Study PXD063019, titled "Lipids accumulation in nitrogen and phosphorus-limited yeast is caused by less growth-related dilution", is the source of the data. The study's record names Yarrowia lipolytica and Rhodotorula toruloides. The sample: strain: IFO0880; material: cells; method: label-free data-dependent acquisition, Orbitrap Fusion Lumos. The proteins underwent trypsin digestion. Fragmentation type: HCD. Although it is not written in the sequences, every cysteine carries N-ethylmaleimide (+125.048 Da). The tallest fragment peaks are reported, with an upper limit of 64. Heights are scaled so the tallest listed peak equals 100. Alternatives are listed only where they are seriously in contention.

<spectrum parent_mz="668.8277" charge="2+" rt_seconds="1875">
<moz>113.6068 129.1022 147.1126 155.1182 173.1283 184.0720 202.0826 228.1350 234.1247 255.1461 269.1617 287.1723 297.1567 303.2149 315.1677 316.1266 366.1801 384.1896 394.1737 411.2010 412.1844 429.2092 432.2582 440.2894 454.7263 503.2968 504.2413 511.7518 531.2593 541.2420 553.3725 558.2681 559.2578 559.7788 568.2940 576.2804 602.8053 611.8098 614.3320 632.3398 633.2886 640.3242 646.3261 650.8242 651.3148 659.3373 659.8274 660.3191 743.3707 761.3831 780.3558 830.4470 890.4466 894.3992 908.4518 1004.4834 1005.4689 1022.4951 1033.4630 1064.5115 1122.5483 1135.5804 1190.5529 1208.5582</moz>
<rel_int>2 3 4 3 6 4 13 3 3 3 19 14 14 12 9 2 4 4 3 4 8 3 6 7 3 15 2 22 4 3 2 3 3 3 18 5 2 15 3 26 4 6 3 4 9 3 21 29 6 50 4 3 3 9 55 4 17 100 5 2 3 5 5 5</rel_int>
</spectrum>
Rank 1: GGSINFEEAERK
Certainty: 0.99
Other contenders: nothing close
Elemental formula: C56H89N17O21
Monoisotopic mass: 1335.6419 Da
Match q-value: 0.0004
Residues whose order the peaks leave open: none
Fragment assignments: 147.1126: y1 | 303.2149: y2 | 432.2582: y3 | 503.2968: y4 | 632.3398: y5 | 761.3831: y6 | 908.4518: y7 | 454.7263: y7++ | 1022.4951: y8 | 511.7518: y8++ | 1135.5804: y9 | 568.2940: y9++ | 611.8098: y10++ | 640.3242: y11++ | 202.0826: b3 | 315.1677: b4 | 429.2092: b5 | 576.2804: b6 | 1190.5529: b11 | 129.1022: y1-H2O | 614.3320: y5-H2O | 743.3707: y6-H2O | 890.4466: y7-H2O | 1004.4834: y8-H2O | 1005.4689: y8-NH3 | 559.7788: y9-NH3++ | 602.8053: y10-H2O++ | 184.0720: b3-H2O | 297.1567: b4-H2O | 411.2010: b5-H2O | 412.1844: b5-NH3 | 558.2681: b6-H2O | 559.2578: b6-NH3 | 287.1723: a4 | 659.8274: precursor-H2O++ | 660.3191: precursor-NH3++ | 228.1350: int IN